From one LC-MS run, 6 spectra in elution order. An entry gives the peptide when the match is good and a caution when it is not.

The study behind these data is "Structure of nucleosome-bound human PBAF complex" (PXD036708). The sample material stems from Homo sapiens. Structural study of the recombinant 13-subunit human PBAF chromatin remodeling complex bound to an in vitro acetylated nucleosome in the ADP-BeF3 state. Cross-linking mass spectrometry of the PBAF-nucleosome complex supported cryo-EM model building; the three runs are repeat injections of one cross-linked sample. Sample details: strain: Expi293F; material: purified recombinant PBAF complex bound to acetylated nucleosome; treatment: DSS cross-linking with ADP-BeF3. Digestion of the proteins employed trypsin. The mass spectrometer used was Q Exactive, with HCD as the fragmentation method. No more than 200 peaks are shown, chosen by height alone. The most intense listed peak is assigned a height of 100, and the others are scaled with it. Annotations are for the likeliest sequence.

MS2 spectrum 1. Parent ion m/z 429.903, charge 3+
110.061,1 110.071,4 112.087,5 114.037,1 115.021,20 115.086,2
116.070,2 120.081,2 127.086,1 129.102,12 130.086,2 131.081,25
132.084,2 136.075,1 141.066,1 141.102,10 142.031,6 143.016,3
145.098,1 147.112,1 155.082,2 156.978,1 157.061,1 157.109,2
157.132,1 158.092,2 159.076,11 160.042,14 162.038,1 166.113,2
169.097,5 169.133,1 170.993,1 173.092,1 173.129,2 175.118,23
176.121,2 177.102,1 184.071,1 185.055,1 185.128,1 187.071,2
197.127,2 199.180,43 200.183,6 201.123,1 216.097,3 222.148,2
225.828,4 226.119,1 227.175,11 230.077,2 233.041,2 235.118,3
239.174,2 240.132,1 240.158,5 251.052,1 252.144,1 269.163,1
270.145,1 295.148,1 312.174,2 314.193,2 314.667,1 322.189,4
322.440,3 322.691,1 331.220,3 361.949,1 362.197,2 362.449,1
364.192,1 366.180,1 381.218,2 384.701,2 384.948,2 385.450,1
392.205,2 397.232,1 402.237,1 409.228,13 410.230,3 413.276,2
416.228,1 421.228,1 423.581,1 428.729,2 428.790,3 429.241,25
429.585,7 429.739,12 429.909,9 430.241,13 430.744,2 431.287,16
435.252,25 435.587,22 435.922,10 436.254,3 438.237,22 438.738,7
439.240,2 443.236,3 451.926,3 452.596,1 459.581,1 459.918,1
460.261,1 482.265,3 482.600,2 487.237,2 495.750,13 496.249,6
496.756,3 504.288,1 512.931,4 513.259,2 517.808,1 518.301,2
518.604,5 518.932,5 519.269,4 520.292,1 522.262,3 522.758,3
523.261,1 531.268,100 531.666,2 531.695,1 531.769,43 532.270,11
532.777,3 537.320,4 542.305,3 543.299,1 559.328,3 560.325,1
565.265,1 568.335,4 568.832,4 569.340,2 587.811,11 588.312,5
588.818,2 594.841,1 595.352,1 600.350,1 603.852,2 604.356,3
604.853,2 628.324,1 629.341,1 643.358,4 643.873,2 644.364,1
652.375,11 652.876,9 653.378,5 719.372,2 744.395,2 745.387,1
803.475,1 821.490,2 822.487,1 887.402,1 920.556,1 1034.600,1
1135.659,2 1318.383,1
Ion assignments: 175.118 = y1, 331.220 = y2, 166.113 = y2++, 460.261 = y3, 559.328 = y4, 381.218 = y6++, 438.237 = y7++, 495.750 = y8++, 531.268 = y9++, 587.811 = y10++, 227.175 = b2, 628.324 = b6, 157.109 = y1-H2O, 158.092 = y1-NH3, 314.193 = y2-NH3, 443.236 = y3-NH3, 542.305 = y4-NH3, 744.395 = y6-NH3, 487.237 = y8-NH3++, 522.262 = y9-H2O++, 522.758 = y9-NH3++, 199.180 = a2, 157.132 = internal IA-CO, 159.076 = internal AN[Deamidated]-CO, 173.129 = internal TV-CO, 185.128 = internal IA, 187.071 = internal AN[Deamidated], 201.123 = internal TV, 216.097 = internal NT, 230.077 = internal N[Deamidated]N, 112.087 = Imm-R-NH3, 176.121 = y1 iso1, 200.183 = a2 iso1, 438.738 = y7++ iso1, 439.240 = y7++ iso2, 496.249 = y8++ iso1, 523.261 = y9-NH3++ iso1, 531.769 = y9++ iso1, 532.270 = y9++ iso2, 588.312 = y10++ iso1, 588.818 = y10++ iso2
Putative peptide: LIAN[Deamidated]NTTVERR
Confidence: 98%

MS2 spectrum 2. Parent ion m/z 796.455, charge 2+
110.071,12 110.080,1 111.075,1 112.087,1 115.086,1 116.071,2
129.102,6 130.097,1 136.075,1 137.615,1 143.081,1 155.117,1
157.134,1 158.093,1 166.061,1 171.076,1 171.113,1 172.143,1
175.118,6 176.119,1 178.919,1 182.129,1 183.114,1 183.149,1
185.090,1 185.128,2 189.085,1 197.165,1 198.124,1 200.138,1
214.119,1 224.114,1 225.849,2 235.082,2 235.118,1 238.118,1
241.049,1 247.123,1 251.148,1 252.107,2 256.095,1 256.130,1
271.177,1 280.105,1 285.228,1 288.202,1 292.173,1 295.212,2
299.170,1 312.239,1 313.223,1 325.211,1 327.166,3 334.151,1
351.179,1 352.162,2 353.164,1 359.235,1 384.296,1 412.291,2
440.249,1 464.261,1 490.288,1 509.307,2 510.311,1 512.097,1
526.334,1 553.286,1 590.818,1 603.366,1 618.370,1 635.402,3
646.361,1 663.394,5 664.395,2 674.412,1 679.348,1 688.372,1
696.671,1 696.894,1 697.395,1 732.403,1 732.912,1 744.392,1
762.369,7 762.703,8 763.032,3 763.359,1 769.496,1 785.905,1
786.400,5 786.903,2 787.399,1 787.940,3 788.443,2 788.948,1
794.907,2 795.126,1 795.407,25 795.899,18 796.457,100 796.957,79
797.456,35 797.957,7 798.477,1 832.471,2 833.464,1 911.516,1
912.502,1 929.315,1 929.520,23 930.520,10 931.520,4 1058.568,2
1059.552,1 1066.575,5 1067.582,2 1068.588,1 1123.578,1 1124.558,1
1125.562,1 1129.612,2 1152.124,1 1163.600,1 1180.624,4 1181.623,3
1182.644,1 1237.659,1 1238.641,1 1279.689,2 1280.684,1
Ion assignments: 175.118 = y1, 288.202 = y2, 359.235 = y3, 490.288 = y4, 603.366 = y5, 674.412 = y6, 832.471 = y8, 929.520 = y9, 1066.575 = y10, 1180.624 = y11, 590.818 = y11++, 1279.689 = y12, 696.894 = y13++, 732.403 = y14++, 200.138 = b2, 313.223 = b3, 412.291 = b4, 526.334 = b5, 663.394 = b6, 158.093 = y1-NH3, 271.177 = y2-NH3, 911.516 = y9-H2O, 912.502 = y9-NH3, 1163.600 = y11-NH3, 688.372 = y13-NH3++, 182.129 = b2-H2O, 183.114 = b2-NH3, 295.212 = b3-H2O, 509.307 = b5-NH3, 646.361 = b6-NH3, 172.143 = a2, 285.228 = a3, 384.296 = a4, 635.402 = a6, 787.940 = precursor-NH3++, 796.457 = precursor++, 115.086 = internal AA-CO, 143.081 = internal AA, 157.134 = internal AI-CO, 185.090 = internal PS, 185.128 = internal AI, 214.119 = internal VN, 224.114 = internal NH-CO, 235.118 = internal HP, 238.118 = internal PSA-H2O, 252.107 = internal NH, 256.130 = internal PSA, 327.166 = internal PSAA, 351.179 = internal VNH, 440.249 = internal PSAAL, 464.261 = internal IVNH, 110.071 = Imm-H, 112.087 = Imm-R-NH3, 111.075 = Imm-H iso1, 510.311 = b5-NH3 iso1, 664.395 = b6 iso1, 697.395 = y13++ iso1, 788.443 = precursor-NH3++ iso1, 788.948 = precursor-NH3++ iso2, 796.957 = precursor++ iso1, 797.456 = precursor++ iso2, 797.957 = precursor++ iso3, 930.520 = y9 iso1, 931.520 = y9 iso2, 1067.582 = y10 iso1, 1068.588 = y10 iso2, 1181.623 = y11 iso1, 1280.684 = y12 iso1
Putative peptide: KAIVNHPSAALMALR
Confidence: 99%

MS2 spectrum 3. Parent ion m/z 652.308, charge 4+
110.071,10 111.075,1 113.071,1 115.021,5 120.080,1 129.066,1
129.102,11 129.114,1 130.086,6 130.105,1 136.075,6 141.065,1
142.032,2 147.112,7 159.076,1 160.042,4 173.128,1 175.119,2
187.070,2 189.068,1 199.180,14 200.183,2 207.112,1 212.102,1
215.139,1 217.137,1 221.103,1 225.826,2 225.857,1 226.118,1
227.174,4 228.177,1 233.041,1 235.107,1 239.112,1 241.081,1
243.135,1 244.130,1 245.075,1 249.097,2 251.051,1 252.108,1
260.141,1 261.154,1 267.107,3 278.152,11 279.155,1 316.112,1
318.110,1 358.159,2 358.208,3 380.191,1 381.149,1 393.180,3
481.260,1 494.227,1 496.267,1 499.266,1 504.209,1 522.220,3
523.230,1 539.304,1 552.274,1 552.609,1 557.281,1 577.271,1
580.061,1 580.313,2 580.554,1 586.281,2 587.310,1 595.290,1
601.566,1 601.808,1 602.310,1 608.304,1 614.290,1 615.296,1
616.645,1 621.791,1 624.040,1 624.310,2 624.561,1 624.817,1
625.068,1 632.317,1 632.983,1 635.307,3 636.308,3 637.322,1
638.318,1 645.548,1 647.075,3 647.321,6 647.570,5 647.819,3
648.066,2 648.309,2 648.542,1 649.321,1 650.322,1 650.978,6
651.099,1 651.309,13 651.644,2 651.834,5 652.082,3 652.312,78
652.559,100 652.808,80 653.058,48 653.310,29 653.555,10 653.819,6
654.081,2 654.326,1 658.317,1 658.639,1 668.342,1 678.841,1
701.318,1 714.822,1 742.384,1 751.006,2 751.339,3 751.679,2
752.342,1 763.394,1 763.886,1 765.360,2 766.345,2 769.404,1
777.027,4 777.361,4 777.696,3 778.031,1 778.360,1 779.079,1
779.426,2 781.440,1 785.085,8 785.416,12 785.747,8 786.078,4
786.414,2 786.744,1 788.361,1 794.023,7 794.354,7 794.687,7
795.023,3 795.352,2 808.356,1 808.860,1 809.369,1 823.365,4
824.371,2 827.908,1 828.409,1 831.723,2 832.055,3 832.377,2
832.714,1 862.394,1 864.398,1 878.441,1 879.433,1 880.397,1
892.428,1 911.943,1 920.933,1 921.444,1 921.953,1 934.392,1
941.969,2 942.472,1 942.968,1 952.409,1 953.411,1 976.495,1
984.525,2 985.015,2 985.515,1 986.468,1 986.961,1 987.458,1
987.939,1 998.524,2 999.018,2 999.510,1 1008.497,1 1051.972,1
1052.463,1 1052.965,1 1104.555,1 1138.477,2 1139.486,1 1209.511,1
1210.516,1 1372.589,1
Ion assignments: 147.112 = y1, 278.152 = y2, 393.180 = y3, 522.220 = y4, 635.307 = y5, 766.345 = y6, 823.365 = y7, 952.409 = y8, 1138.477 = y10, 1209.511 = y11, 1372.589 = y12, 808.356 = y14++, 751.006 = y19+++, 794.023 = y20+++, 831.723 = y21+++, 624.040 = y21++++, 227.174 = b2, 496.267 = b8++, 763.394 = b13++, 827.908 = b14++, 552.274 = b14+++, 892.428 = b15++, 595.290 = b15+++, 920.933 = b16++, 614.290 = b16+++, 986.468 = b17++, 777.027 = b20+++, 129.102 = y1-H2O, 130.086 = y1-NH3, 260.141 = y2-H2O, 504.209 = y4-H2O, 934.392 = y8-H2O, 911.943 = b16-H2O++, 199.180 = a2, 652.312 = precursor++++, 129.066 = internal AG, 159.076 = internal GE-CO, 187.070 = internal GE, 189.068 = internal GM, 207.112 = internal YA-CO, 215.139 = internal IE-CO, 235.107 = internal YA, 239.112 = internal EH-CO, 243.135 = internal IE, 244.130 = internal DK, 245.075 = internal ED, 249.097 = internal EH-H2O, 252.108 = internal HN, 267.107 = internal EH, 316.112 = internal GEE, 318.110 = internal EGM, 358.159 = internal IED, 380.191 = internal IEH, 381.149 = internal EHN, 110.071 = Imm-H, 129.114 = Imm-R, 136.075 = Imm-Y, 111.075 = Imm-H iso1, 130.105 = y1-H2O iso1, 200.183 = a2 iso1, 228.177 = b2 iso1, 279.155 = y2 iso1, 552.609 = b14+++ iso1, 636.308 = y5 iso1, 652.559 = precursor++++ iso1, 652.808 = precursor++++ iso2, 653.058 = precursor++++ iso3, 751.339 = y19+++ iso1, 751.679 = y19+++ iso2, 777.361 = b20+++ iso1, 777.696 = b20+++ iso2, 778.031 = b20+++ iso3, 794.354 = y20+++ iso1, 794.687 = y20+++ iso2, 795.023 = y20+++ iso3, 808.860 = y14++ iso1, 824.371 = y7 iso1, 828.409 = b14++ iso1, 832.055 = y21+++ iso1, 953.411 = y8 iso1, 1139.486 = y10 iso1, 1210.516 = y11 iso1
Putative peptide: IIEHNIRN[Deamidated]DKYAGEEGMIEDMK
Confidence: 65%
Competing matches: IIEHN[Deamidated]IRNDKYAGEEGMIEDMK [30%]

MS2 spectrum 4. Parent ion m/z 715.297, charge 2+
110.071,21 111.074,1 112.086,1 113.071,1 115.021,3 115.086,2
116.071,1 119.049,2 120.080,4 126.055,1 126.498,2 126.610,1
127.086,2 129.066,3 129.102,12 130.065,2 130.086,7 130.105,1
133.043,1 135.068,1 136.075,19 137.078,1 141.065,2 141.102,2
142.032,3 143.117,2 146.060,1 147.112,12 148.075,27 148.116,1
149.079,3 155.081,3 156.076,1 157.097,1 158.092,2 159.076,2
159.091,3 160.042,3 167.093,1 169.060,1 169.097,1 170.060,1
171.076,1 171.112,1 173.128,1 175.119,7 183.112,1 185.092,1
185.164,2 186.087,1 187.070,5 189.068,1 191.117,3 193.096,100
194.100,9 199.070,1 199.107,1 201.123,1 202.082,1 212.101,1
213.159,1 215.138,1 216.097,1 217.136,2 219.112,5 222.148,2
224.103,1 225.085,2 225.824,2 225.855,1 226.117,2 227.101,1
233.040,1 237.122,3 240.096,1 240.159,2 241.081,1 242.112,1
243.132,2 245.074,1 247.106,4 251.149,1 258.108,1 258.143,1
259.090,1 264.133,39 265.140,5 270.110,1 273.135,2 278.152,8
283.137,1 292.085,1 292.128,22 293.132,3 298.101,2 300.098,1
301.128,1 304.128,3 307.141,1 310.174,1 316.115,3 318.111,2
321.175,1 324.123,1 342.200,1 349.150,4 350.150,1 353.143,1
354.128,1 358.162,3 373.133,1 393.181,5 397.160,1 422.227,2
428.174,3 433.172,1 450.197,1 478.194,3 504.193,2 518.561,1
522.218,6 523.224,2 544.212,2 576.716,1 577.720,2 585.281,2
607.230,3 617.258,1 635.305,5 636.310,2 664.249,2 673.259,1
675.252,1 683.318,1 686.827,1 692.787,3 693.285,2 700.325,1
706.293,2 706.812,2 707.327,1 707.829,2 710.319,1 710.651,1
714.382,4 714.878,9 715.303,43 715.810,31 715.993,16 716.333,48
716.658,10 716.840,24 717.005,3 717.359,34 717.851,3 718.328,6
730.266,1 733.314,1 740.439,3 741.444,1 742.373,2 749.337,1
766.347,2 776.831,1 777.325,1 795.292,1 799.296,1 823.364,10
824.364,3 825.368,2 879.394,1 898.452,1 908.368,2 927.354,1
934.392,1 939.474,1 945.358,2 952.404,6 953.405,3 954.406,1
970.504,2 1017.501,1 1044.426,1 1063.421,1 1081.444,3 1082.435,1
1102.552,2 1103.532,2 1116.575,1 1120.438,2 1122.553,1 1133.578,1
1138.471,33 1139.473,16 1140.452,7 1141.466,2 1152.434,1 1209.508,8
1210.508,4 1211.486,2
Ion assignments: 147.112 = y1, 278.152 = y2, 393.181 = y3, 522.218 = y4, 635.305 = y5, 766.347 = y6, 823.364 = y7, 952.404 = y8, 1081.444 = y9, 1138.471 = y10, 1209.508 = y11, 292.128 = b2, 349.150 = b3, 478.194 = b4, 607.230 = b5, 664.249 = b6, 795.292 = b7, 908.368 = b8, 1152.434 = b10, 129.102 = y1-H2O, 130.086 = y1-NH3, 934.392 = y8-H2O, 1063.421 = y9-H2O, 1120.438 = y10-H2O, 193.096 = a1, 264.133 = a2, 450.197 = a4, 706.293 = precursor-H2O++, 715.303 = precursor++, 129.066 = internal AG, 159.076 = internal GE-CO, 169.060 = internal GE-H2O, 187.070 = internal GE, 189.068 = internal GM, 215.138 = internal IE-CO, 240.096 = internal AGE-H2O, 241.081 = internal EE-H2O, 243.132 = internal IE, 245.074 = internal ED, 258.108 = internal AGE, 259.090 = internal EE, 298.101 = internal GEE-H2O, 300.098 = internal EGM-H2O, 316.115 = internal GEE, 318.111 = internal EGM, 358.162 = internal IED, 373.133 = internal GEEG, 136.075 = Imm-Y, 130.105 = y1-H2O iso1, 137.078 = Imm-Y iso1, 148.116 = y1 iso1, 194.100 = a1 iso1, 265.140 = a2 iso1, 293.132 = b2 iso1, 350.150 = b3 iso1, 523.224 = y4 iso1, 636.310 = y5 iso1, 715.810 = precursor++ iso1, 824.364 = y7 iso1, 825.368 = y7 iso2, 953.405 = y8 iso1, 954.406 = y8 iso2, 1139.473 = y10 iso1, 1210.508 = y11 iso1
Putative peptide: [Carbamidomethyl]-YAGEEGMIEDMK
Confidence: 85%

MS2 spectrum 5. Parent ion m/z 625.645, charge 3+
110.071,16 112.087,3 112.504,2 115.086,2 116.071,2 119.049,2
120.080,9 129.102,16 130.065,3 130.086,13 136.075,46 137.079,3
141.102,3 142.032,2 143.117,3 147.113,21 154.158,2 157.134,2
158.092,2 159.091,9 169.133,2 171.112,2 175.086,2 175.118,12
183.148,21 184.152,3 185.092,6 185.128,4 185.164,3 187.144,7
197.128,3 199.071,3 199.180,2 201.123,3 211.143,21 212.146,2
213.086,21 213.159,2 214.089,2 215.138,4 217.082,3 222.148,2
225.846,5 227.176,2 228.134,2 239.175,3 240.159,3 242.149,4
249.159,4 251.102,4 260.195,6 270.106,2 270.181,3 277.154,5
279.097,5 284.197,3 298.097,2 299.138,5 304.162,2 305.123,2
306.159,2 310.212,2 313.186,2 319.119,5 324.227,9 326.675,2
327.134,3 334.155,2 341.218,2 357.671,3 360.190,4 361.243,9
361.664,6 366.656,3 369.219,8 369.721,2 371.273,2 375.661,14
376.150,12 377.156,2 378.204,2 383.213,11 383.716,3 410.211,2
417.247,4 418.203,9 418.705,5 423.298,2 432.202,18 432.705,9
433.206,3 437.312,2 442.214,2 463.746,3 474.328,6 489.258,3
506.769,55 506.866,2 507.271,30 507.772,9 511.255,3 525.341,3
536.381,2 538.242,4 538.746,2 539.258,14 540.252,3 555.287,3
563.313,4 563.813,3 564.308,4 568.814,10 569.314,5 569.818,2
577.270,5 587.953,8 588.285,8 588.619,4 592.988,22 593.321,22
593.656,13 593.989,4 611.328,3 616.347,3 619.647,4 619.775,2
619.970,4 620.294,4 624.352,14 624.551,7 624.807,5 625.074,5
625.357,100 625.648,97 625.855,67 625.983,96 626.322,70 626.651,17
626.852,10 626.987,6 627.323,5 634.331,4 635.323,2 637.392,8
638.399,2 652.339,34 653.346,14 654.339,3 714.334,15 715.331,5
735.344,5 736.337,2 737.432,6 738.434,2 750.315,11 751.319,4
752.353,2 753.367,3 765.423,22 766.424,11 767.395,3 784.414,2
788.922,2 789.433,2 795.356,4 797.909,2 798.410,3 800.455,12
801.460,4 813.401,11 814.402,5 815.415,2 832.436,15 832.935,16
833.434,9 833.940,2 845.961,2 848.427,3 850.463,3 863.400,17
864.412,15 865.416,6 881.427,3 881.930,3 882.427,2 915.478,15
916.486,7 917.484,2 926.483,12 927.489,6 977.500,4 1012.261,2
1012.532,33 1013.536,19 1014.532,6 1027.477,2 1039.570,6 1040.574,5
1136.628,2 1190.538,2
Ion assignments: 147.113 = y1, 260.195 = y2, 361.243 = y3, 474.328 = y4, 637.392 = y5, 800.455 = y6, 915.478 = y7, 1012.532 = y8, 506.769 = y8++, 563.313 = y9++, 881.427 = y14++, 587.953 = y14+++, 211.143 = b2, 750.315 = b6, 375.661 = b6++, 863.400 = b7, 432.202 = b7++, 538.242 = b9++, 619.775 = b10++, 129.102 = y1-H2O, 130.086 = y1-NH3, 832.436 = y14-H3PO4++, 652.339 = b6-H3PO4, 326.675 = b6-H3PO4++, 366.656 = b6-H2O++, 765.423 = b7-H3PO4, 383.213 = b7-H3PO4++, 977.500 = b9-H3PO4, 489.258 = b9-H3PO4++, 183.148 = a2, 270.181 = a3, 592.988 = precursor-H3PO4+++, 619.647 = precursor-H2O+++, 619.970 = precursor-NH3+++, 625.648 = precursor+++, 185.092 = internal PS, 187.144 = internal LT-CO, 197.128 = internal LT-H2O, 213.086 = internal PD, 215.138 = internal LT, 249.159 = internal YL-CO, 251.102 = internal DY-CO, 277.154 = internal YL, 279.097 = internal DY, 299.138 = internal YY-CO, 327.134 = internal YY, 360.190 = internal YLT-H2O, 376.150 = internal PDY, 378.204 = internal YLT, 112.087 = Imm-R-NH3, 136.075 = Imm-Y, 137.079 = Imm-Y iso1, 184.152 = a2 iso1, 212.146 = b2 iso1, 214.089 = internal PD iso1, 377.156 = internal PDY iso1, 383.716 = b7-H3PO4++ iso1, 432.705 = b7++ iso1, 433.206 = b7++ iso2, 507.271 = y8++ iso1, 507.772 = y8++ iso2, 538.746 = b9++ iso1, 563.813 = y9++ iso1, 588.285 = y14+++ iso1, 588.619 = y14+++ iso2, 593.321 = precursor-H3PO4+++ iso1, 593.656 = precursor-H3PO4+++ iso2, 593.989 = precursor-H3PO4+++ iso3, 625.983 = precursor+++ iso1, 626.322 = precursor+++ iso2, 626.651 = precursor+++ iso3, 638.399 = y5 iso1, 653.346 = b6-H3PO4 iso1, 751.319 = b6 iso1, 766.424 = b7-H3PO4 iso1, 801.460 = y6 iso1, 832.935 = y14-H3PO4++ iso1, 833.434 = y14-H3PO4++ iso2, 833.940 = y14-H3PO4++ iso3, 881.930 = y14++ iso1, 882.427 = y14++ iso2, 916.486 = y7 iso1, 917.484 = y7 iso2, 1013.536 = y8 iso1, 1014.532 = y8 iso2
Putative peptide: LPSRS[Phospho]ELPDYYLTIK
Confidence: 55%
Competing matches: LPS[Phospho]RSELPDYYLTIK [45%]

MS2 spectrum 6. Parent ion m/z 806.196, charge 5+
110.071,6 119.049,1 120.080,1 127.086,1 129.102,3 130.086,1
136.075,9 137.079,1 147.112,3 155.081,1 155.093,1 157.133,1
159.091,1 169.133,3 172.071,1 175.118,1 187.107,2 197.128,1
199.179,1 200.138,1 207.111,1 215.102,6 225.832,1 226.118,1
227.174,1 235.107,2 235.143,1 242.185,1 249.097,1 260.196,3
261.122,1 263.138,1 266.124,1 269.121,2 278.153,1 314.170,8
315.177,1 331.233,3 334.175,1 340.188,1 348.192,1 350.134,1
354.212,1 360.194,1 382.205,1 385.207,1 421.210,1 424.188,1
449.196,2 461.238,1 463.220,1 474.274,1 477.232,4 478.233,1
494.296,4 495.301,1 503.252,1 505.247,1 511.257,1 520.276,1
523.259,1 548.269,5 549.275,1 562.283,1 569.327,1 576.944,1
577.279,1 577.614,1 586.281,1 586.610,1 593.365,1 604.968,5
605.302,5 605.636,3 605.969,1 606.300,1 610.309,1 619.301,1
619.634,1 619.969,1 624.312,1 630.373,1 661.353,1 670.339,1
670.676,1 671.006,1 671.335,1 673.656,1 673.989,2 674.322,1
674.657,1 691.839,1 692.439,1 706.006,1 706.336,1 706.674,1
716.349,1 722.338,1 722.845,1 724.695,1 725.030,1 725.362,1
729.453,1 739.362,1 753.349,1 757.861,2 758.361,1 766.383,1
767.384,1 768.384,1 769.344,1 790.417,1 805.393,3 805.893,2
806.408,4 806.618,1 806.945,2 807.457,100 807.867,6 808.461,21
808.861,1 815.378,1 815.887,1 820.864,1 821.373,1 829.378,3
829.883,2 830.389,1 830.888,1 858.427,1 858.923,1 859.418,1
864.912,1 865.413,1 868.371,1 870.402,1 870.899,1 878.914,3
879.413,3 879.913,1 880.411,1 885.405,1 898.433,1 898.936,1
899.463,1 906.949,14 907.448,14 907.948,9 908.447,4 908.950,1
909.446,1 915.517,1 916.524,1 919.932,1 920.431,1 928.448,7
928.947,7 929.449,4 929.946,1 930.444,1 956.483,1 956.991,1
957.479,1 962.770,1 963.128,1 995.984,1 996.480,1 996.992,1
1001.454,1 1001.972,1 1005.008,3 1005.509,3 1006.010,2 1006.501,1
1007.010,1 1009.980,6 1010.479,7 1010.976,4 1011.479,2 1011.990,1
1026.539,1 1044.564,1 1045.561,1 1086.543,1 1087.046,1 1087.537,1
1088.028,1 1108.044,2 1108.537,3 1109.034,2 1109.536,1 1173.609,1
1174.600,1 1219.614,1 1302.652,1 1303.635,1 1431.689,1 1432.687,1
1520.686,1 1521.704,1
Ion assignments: 147.112 = y1, 278.153 = y2, 474.274 = y4, 630.373 = y5, 729.453 = y6, 915.517 = y7, 1044.564 = y8, 1173.609 = y9, 1302.652 = y10, 1431.689 = y11, 716.349 = y11++, 858.427 = y14++, 906.949 = y15++, 604.968 = y15+++, 956.483 = y16++, 1005.008 = y17++, 670.339 = y17+++, 1086.543 = y18++, 724.695 = y18+++, 562.283 = b5, 661.353 = b6, 1520.686 = b14, 829.378 = b15++, 878.914 = b16++, 586.281 = b16+++, 928.448 = b17++, 619.301 = b17+++, 1009.980 = b18++, 673.656 = b18+++, 706.006 = b19+++, 1108.044 = b20++, 129.102 = y1-H2O, 130.086 = y1-NH3, 261.122 = y2-NH3, 360.194 = y3-NH3, 1026.539 = y8-H2O, 898.433 = y15-NH3++, 995.984 = y17-H2O++, 996.480 = y17-NH3++, 461.238 = b4-H2O, 820.864 = b15-NH3++, 870.402 = b16-NH3++, 919.932 = b17-NH3++, 127.086 = internal PG-CO, 155.081 = internal PG, 169.133 = internal PV-CO, 172.071 = internal GN, 197.128 = internal PV, 235.143 = internal VY-CO, 263.138 = internal VY, 266.124 = internal HQ, 269.121 = internal QGT[Dehydrated], 382.205 = internal PGNL, 110.071 = Imm-H, 136.075 = Imm-Y, 159.091 = Imm-W, 137.079 = Imm-Y iso1, 586.610 = b16+++ iso1, 605.302 = y15+++ iso1, 605.636 = y15+++ iso2, 605.969 = y15+++ iso3, 619.634 = b17+++ iso1, 619.969 = b17+++ iso2, 670.676 = y17+++ iso1, 671.006 = y17+++ iso2, 671.335 = y17+++ iso3, 673.989 = b18+++ iso1, 674.322 = b18+++ iso2, 674.657 = b18+++ iso3, 706.336 = b19+++ iso1, 706.674 = b19+++ iso2, 725.030 = y18+++ iso1, 725.362 = y18+++ iso2, 829.883 = b15++ iso1, 830.389 = b15++ iso2, 830.888 = b15++ iso3, 858.923 = y14++ iso1, 859.418 = y14++ iso2, 870.899 = b16-NH3++ iso1, 879.413 = b16++ iso1, 879.913 = b16++ iso2, 880.411 = b16++ iso3, 898.936 = y15-NH3++ iso1, 907.448 = y15++ iso1, 907.948 = y15++ iso2, 908.447 = y15++ iso3, 916.524 = y7 iso1, 920.431 = b17-NH3++ iso1, 928.947 = b17++ iso1, 929.449 = b17++ iso2, 929.946 = b17++ iso3, 956.991 = y16++ iso1, 1005.509 = y17++ iso1, 1006.010 = y17++ iso2, 1010.479 = b18++ iso1, 1010.976 = b18++ iso2, 1011.479 = b18++ iso3, 1045.561 = y8 iso1, 1087.046 = y18++ iso1, 1108.537 = b20++ iso1, 1109.034 = b20++ iso2, 1109.536 = b20++ iso3, 1432.687 = y11 iso1
Putative peptide: RHQGT[Dehydrated]VTEDKNNASHVVYPVPGNLEEEEWVRPVMK
Confidence: 35%
Competing matches: RHQGTVTED[Dehydrated]KNNASHVVYPVPGNLEEEEWVRPVMK [15%]; RHQGTVT[Dehydrated]EDKNNASHVVYPVPGNLEEEEWVRPVMK [10%]; RHQGTVTEDKNNAS[Dehydrated]HVVYPVPGNLEEEEWVRPVMK [10%]